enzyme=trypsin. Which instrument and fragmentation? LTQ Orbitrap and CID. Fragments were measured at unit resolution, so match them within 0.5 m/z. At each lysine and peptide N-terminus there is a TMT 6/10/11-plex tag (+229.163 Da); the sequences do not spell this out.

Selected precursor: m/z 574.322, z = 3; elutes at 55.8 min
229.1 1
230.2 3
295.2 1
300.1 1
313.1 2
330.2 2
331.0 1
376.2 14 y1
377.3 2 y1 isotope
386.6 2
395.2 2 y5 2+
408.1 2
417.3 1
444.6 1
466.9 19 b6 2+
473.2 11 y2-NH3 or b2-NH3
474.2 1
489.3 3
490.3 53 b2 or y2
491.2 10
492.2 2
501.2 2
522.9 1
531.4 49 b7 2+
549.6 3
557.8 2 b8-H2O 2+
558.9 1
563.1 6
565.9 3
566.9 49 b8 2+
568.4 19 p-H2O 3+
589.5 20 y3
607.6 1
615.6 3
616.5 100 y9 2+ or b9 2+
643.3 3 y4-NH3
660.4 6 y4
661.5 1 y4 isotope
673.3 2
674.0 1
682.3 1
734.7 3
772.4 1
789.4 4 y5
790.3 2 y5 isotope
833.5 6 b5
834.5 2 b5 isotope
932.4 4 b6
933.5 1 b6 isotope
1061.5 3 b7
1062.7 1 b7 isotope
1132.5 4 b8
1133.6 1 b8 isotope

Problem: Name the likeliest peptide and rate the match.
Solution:
1) EMETLVEAVNK (0.99)

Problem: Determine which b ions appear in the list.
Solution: b5, b6, b7 and b8.